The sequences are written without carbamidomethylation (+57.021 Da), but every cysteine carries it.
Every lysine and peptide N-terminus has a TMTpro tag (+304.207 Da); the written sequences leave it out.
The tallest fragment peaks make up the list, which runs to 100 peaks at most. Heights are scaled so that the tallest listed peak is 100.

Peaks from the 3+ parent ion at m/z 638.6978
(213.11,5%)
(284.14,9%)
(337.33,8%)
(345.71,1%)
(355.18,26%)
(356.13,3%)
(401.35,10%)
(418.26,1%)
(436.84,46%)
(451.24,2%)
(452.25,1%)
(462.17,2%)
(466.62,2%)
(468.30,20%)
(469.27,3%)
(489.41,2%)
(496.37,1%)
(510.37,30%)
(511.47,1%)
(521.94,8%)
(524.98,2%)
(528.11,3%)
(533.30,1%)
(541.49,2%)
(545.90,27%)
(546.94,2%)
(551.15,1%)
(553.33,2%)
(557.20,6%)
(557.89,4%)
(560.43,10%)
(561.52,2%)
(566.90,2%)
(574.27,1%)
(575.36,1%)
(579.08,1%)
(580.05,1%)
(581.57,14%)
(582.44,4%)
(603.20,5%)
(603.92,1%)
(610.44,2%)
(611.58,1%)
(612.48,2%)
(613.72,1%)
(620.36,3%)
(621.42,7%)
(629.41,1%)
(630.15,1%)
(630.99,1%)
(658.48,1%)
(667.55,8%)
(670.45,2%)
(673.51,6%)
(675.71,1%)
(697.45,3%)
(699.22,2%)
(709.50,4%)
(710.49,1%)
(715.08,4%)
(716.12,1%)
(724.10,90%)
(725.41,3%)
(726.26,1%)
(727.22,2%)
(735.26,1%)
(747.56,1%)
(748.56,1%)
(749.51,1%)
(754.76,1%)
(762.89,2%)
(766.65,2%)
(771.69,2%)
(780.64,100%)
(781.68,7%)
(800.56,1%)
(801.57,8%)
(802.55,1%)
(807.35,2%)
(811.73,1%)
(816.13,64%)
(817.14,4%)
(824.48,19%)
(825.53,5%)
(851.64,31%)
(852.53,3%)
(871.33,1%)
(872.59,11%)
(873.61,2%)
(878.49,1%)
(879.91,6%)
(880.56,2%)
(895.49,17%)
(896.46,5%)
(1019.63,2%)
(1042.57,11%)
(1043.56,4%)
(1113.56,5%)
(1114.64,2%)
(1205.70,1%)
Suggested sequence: IAALQAFADQLIAAGH (confidence 99%)
Modifications: only the fixed ones; Molecular formula: C81[13C]7H141N21[15N]2O24; Mass error: +1.1 ppm; Bonds covered: 12 of 15; Protein: Spectrin alpha chain, non-erythrocytic 1 (SPTAN1, Q13813); Position in protein: 1501-1516; Taxon: Homo sapiens
Marked peaks: y2 = 213.11, y3 = 284.14, y4 = 355.18, y4 M+1 = 356.13, b5++ = 401.35, b6++ = 436.84, y5 = 468.30, y5 M+1 = 469.27, b7++ = 510.37, y10++ = 521.94, b8++ = 545.90, b3 = 560.43, b3 M+1 = 561.52, y6 = 581.57, y6 M+1 = 582.44, y12++ = 621.42, b10++ = 667.55, b4 = 673.51, y7 = 709.50, y7 M+1 = 710.49, b11-H2O++ = 715.08, b11++ = 724.10, b12++ = 780.64, b5 = 801.57, b5 M+1 = 802.55, b13++ = 816.13, y8 = 824.48, y8 M+1 = 825.53, b14++ = 851.64, b6 = 872.59, b6 M+1 = 873.61, y9 = 895.49, y9 M+1 = 896.46, y10 = 1042.57, y10 M+1 = 1043.56, y11 = 1113.56, y11 M+1 = 1114.64

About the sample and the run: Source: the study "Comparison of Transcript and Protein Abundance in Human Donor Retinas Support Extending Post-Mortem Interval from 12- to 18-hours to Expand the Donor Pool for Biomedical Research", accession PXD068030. Species: Homo sapiens. Sample conditions: material: retina (macular punch inferior to fovea); mixed in multiplex: post-mortem interval 12 h and 18 h, 7 donors; fraction: high pH fraction 40% acetonitrile. The enzyme used for digestion was trypsin. The instrument in this experiment was Orbitrap Eclipse; ions were fragmented by CID. Low-resolution MS/MS; allow 0.5 m/z on fragment masses.